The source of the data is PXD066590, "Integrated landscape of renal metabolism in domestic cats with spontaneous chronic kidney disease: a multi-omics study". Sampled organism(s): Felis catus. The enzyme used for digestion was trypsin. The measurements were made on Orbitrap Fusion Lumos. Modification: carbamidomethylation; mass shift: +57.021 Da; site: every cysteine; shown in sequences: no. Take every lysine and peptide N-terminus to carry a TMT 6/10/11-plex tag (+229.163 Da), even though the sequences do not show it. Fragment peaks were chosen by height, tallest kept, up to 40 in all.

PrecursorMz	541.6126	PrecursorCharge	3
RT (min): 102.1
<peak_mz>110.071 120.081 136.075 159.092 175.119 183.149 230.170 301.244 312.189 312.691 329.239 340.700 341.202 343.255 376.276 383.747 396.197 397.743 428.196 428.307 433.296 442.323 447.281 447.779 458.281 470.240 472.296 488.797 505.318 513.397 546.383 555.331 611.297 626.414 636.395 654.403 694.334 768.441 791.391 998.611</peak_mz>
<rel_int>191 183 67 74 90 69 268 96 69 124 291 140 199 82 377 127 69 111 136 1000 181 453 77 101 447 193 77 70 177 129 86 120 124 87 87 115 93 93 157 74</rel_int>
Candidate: DIPVNPM(ox)CIYR - high, 98%
Modifications: oxidation on M7; Molecular formula: C68[13C]4H116N17[15N]O20S2; Monoisotopic mass: 1621.8159 Da; Backbone bonds with an ion: 6 of 10; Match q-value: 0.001; Residues the ladder does not order: D1-I2, P6-M7, C8-Y10
Ions assigned: 175.119: y(1); 611.297: y(4); 428.196: y(6)++; 458.281: b(2); 555.331: b(3); 654.403: b(4); 768.441: b(5); 694.334: y(5)-CH4SO; 791.391: y(6)-CH4SO; 396.197: y(6)-CH4SO++; 636.395: b(4)-H2O; 136.075: imm Y; 230.170: intact tag